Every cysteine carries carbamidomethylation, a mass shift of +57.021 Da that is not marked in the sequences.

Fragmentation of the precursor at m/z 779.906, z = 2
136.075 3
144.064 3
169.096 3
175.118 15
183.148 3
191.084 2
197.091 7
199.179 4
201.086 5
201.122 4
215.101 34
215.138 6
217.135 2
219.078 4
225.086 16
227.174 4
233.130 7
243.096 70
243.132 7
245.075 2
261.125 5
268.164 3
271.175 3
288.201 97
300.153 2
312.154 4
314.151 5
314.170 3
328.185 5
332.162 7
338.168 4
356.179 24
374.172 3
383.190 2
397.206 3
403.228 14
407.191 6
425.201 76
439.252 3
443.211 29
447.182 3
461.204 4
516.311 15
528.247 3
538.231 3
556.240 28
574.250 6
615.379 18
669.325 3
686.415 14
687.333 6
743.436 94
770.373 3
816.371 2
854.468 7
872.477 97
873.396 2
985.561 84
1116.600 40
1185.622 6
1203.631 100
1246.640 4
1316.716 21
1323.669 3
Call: (ac)-AEISMLEGAVLDIR 80%
Annotation:
175.118 y1
191.084 SM-CO internal
201.122 IS internal
215.101 a2
215.138 EI-CO internal
219.078 SM internal
225.086 b2-H2O
243.096 b2
243.132 EI internal
271.175 y2-NH3
288.201 y2
300.153 LEG internal
314.151 ISM-H2O internal
328.185 a3
332.162 ISM internal
338.168 b3-H2O
356.179 b3
374.172 MLE internal
403.228 y3
425.201 b4-H2O
443.211 b4
461.204 EISM internal
516.311 y4
556.240 b5-H2O
574.250 b5
615.379 y5
669.325 b6-H2O
686.415 y6
687.333 b6
743.436 y7
816.371 b7
854.468 y8-H2O
872.477 y8
873.396 b8
985.561 y9
1116.600 y10
1185.622 y11-H2O
1203.631 y11
1316.716 y12

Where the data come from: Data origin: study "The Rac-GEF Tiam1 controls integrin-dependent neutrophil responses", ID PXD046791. Species of origin: Mus musculus. Sample conditions: material: neutrophils; treatment: fMLP; bait GST-Rac1-G15A; extract: GST-Rac1-G15A pull-down, high-pH reversed-phase fractions. Proteolysis: trypsin. Instrument: Orbitrap Fusion Lumos, HCD.